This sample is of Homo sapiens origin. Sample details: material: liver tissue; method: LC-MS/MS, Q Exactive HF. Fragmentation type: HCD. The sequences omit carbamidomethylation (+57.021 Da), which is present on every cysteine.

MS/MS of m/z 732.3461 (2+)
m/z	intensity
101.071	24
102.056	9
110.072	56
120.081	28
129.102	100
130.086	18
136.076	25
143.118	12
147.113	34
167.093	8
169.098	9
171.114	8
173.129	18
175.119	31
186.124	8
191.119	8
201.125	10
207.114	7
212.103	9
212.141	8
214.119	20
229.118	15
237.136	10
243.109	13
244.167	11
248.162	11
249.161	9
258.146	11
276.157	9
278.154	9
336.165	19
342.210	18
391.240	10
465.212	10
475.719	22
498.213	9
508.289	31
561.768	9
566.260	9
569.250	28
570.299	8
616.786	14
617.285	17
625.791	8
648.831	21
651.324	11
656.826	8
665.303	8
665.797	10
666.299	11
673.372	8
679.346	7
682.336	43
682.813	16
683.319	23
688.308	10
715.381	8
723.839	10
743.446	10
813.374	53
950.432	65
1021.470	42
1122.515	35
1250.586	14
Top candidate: VNQTAHMLACYR
Chance of being right: 99%
Modified residues: only the fixed ones; Protein: Protein transport protein Sec24D (SEC24D, O94855); Measured neutral mass: 1462.678 Da
Fragment annotation:
101.071	24	immonium Q
102.056	9	n/a
110.072	56	immonium H
120.081	28	n/a
129.102	100	n/a
130.086	18	n/a
136.076	25	immonium Y
143.118	12	n/a
147.113	34	n/a
167.093	8	n/a
169.098	9	n/a
171.114	8	n/a
173.129	18	n/a
175.119	31	y1
186.124	8	a2
191.119	8	n/a
201.125	10	n/a
207.114	7	n/a
212.103	9	n/a
212.141	8	n/a
214.119	20	b2
229.118	15	n/a
237.136	10	n/a
243.109	13	int(NQ)
244.167	11	n/a
248.162	11	n/a
249.161	9	n/a
258.146	11	n/a
276.157	9	n/a
278.154	9	n/a
336.165	19	n/a
342.210	18	n/a
391.240	10	n/a
465.212	10	n/a
475.719	22	y7²⁺
498.213	9	y3
508.289	31	n/a
561.768	9	y9²⁺
566.260	9	n/a
569.250	28	y4
570.299	8	n/a
616.786	14	y10-H2O²⁺
617.285	17	y10-NH3²⁺
625.791	8	y10²⁺
648.831	21	n/a
651.324	11	b6
656.826	8	n/a
665.303	8	y5-NH3
665.797	10	n/a
666.299	11	n/a
673.372	8	n/a
679.346	7	n/a
682.336	43	y5
682.813	16	y11²⁺
683.319	23	y11²⁺ M+1
688.308	10	n/a
715.381	8	n/a
723.839	10	parent-NH3²⁺
743.446	10	n/a
813.374	53	y6
950.432	65	y7
1021.470	42	y8
1122.515	35	y9
1250.586	14	y10